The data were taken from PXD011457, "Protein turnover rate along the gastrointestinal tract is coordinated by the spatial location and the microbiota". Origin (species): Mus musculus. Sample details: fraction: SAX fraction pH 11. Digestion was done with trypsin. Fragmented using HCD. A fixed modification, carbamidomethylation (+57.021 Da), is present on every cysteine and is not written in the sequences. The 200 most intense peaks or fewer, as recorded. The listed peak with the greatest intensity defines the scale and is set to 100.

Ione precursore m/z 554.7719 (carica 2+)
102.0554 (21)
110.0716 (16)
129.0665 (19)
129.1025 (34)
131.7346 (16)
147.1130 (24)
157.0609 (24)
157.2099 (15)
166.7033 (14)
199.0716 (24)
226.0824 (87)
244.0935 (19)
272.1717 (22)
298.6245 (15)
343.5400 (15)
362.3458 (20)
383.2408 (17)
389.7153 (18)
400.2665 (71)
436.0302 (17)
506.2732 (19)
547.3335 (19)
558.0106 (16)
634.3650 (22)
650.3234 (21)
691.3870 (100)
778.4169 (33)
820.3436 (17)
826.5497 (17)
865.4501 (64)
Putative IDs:
1. ENSSGSFPRK (confident, 99%)
Elemental formula: C46H73N15O17
Monoisotopic mass: 1107.5309 Da
Error: -1.5 ppm
Explained intensity: 63%
Cleavages seen: 7 of 9
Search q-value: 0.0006
Protein match: RAB11-binding protein RELCH (Relch, Q148V7)
Location: 451-460
Residues the ladder does not order: E1-N2, P8-R9
Peak identities:
ion	m/z
a1	102.06
y1-H2O	129.10
y1	147.11
b2-H2O	226.08
b2	244.09
y3-NH3	383.24
y7 2+	389.72
y3	400.27
y4	547.33
y5	634.37
y6	691.39
y7	778.42
y8	865.45